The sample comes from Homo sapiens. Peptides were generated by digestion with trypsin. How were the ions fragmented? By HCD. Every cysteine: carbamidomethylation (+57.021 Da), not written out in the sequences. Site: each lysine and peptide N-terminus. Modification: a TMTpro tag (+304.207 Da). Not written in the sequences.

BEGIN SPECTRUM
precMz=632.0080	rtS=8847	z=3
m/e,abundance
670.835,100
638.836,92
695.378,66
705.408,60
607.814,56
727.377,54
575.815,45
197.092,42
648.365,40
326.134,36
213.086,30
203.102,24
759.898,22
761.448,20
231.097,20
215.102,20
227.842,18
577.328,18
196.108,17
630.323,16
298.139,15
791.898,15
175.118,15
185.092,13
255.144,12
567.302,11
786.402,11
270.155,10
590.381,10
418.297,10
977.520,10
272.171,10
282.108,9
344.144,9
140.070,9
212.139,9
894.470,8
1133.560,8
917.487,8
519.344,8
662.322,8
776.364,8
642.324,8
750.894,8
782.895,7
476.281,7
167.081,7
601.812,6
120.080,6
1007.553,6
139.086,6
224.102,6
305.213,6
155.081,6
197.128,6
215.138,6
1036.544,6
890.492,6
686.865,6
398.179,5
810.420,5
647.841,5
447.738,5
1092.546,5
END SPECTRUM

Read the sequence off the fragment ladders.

The neutral mass is 1893.002 Da for the 3+ precursor at m/z 632.0080.

From the C-terminus, the y series, with water plus one proton (19.018) as its origin:
y1 175.118: +156.100 = R
y? 476.281: +301.163 = an open gap
y? 577.328: +101.047 = T
y? 648.365: +71.037 = A
y? 761.448: +113.083 = L/I
y? 890.492: +129.044 = E
y? 977.520: +87.028 = S
y? 1092.546: +115.026 = D
How far from the last y ion to MH+? 801.46 = an open gap

With a proton (1.007) as the starting point, the b ladder from the N-terminus reads:
b1 418.297: +417.290 = L/I with the terminal +304.21
b2 519.344: +101.047 = T
b3 590.381: +71.037 = A
b4 705.408: +115.027 = D
b6 917.487: +212.079 = maybe D + P; order not shown
b8 1133.560: +216.073 = maybe D + T, or E + S; order not shown

b 705.408 plus y 1092.546 differs from the neutral mass plus two protons by 97.06 = P

From these steps alone: LTADPDSELAT[301.163]R. Read L as L or I.

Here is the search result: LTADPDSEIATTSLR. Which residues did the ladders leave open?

Gap 301.163 -> TSL (301.164)
The whole peptide comes to 1893.002 Da, against 1893.002 measured.

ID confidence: 99%
Marked peaks:
- y1+, 175.118
- tag ion, 305.213
- b1+, 418.297
- y4+, 476.281
- b2+, 519.344
- y5+, 577.328
- b3+, 590.381
- y6+, 648.365
- b4+, 705.408
- y7+, 761.448
- y8+, 890.492
- b6+, 917.487
- y9+, 977.520
- y10+, 1092.546
- b8+, 1133.560